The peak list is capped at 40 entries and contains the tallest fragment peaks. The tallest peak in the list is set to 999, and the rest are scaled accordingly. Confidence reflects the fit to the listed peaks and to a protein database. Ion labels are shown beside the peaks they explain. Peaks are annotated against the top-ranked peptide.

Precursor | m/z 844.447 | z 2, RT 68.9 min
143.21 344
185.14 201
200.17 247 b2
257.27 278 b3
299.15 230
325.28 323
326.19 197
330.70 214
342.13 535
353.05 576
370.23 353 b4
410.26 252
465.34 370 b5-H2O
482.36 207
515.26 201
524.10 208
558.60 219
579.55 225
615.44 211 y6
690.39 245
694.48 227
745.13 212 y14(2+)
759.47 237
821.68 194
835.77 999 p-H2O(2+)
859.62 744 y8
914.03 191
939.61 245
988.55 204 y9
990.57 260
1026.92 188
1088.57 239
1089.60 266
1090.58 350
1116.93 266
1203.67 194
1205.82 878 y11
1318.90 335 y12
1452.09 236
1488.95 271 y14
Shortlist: {"QAGIIGC[Carbamidomethyl]EPFVNGVVK": "90%"}
Monoisotopic mass: 1686.8763 Da
Bonds covered: 7 of 15
Source protein: tRNA (guanine-N(7)-)-methyltransferase (trmB, A0A2N9ANV7)
Residues: 91-106
Species: Methylorubrum extorquens
Residues the ladder does not order: Q1-A2, G6-C7, P9-F10, V11-K16

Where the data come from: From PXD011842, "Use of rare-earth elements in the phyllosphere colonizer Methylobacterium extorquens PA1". The biological source of the sample is Methylorubrum extorquens PA1. Experimental condition: strain: PA1; material: bacterial cells. Proteolytic enzyme: trypsin. These are HCD spectra acquired on Orbitrap Fusion. Fragment masses are of low resolution, good to about 0.5 m/z.